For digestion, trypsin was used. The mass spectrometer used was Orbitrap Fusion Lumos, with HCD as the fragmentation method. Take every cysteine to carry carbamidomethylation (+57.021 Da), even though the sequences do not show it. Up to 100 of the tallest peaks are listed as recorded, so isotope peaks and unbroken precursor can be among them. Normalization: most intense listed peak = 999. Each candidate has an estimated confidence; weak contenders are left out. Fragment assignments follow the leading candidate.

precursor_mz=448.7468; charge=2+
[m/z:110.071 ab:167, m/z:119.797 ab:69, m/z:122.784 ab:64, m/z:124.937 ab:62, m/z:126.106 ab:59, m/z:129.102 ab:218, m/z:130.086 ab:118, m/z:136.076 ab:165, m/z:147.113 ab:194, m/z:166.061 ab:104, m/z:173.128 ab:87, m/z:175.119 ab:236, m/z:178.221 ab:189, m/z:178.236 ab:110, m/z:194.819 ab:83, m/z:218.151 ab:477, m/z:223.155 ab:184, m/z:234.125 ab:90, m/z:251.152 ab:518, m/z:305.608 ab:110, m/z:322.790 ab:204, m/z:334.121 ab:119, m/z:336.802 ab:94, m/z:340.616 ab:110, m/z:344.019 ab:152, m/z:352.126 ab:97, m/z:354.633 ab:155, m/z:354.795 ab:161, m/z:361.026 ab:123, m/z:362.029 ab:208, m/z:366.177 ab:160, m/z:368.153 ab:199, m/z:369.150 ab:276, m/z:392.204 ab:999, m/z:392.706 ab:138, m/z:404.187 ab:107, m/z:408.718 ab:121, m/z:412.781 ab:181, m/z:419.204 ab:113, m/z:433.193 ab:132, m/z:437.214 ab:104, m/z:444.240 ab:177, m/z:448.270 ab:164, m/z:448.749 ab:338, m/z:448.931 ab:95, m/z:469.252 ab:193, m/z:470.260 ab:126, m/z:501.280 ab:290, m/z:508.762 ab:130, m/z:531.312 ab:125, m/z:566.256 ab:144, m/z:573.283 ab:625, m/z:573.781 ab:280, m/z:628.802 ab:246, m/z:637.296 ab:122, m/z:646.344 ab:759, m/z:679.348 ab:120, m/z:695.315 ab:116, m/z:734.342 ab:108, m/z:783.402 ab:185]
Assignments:
| m/z | ion |
|---|---|
| 147.113 | y1 |
| 218.151 | y2 |
| 531.312 | y5 |
| 646.344 | y6 |
| 783.402 | y7 |
| 392.204 | y7++ |
| 251.152 | b2 |
| 366.177 | b3 |
| 437.214 | b4 |
| 679.348 | b6 |
| 129.102 | y1-H2O |
| 130.086 | y1-NH3 |
| 419.204 | b4-H2O |
| 223.155 | a2 |
| 448.749 | precursor++ |
| 110.071 | H immonium |
| 392.706 | y7++ isotope |
Plausible peptides:
- LHDALEAK (firm, 99%)
Molecular formula: C39H65N11O13 | Cleavages seen: 6 of 7 | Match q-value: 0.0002 | Residues whose order the peaks leave open: L5-E6